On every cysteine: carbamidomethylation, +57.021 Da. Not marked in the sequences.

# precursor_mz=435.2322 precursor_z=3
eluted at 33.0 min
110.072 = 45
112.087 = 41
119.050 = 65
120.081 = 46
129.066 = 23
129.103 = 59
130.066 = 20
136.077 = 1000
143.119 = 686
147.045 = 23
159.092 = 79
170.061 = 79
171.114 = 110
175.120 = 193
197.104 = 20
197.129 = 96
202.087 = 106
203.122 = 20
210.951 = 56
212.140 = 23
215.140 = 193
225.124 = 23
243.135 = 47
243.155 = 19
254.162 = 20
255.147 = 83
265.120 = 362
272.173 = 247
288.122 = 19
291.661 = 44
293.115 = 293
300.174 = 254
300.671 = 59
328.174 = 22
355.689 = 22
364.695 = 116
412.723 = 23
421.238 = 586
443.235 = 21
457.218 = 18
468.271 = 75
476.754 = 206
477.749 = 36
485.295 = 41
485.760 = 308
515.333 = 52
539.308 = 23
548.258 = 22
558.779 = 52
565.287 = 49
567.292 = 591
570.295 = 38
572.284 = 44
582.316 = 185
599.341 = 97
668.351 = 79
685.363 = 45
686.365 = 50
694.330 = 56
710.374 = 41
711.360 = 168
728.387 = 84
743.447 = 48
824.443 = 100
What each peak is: 112.087 R-NH3 immonium, 136.077 Y immonium, 143.119 a2, 171.114 b2, 175.120 y1, 215.140 EI-CO internal, 225.124 EI-H2O internal, 243.135 EI internal, 243.155 y4²⁺, 254.162 y2-H2O, 255.147 y2-NH3, 265.120 YE-CO internal, 272.173 y2, 291.661 y5-NH3²⁺, 293.115 YE internal, 300.174 y5²⁺, 328.174 NGR internal, 355.689 y6-H2O²⁺, 364.695 y6²⁺, 412.723 y7-NH3²⁺, 421.238 y7²⁺, 457.218 ENGR internal, 468.271 y4-NH3, 476.754 y8-H2O²⁺, 485.295 y4, 485.760 y8²⁺, 558.779 y9-NH3²⁺, 565.287 b10²⁺, 567.292 y9²⁺, 582.316 y5-NH3, 599.341 y5, 710.374 y6-H2O, 711.360 y6-NH3, 728.387 y6, 824.443 y7-NH3
Potential peptides:
- GLYEIENGRPR	very high, 99%
PTMs: none
Formula: C56H90N18O18
Backbone bonds with an ion: 8 of 10
Protein: ADP-ribose pyrophosphatase, mitochondrial (NUDT9, Q9BW91)
Protein positions: 138-148
Protein's organism: Homo sapiens
Neutral mass: 1302.675 Da

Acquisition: Species: Homo sapiens. The fragmentation method was HCD.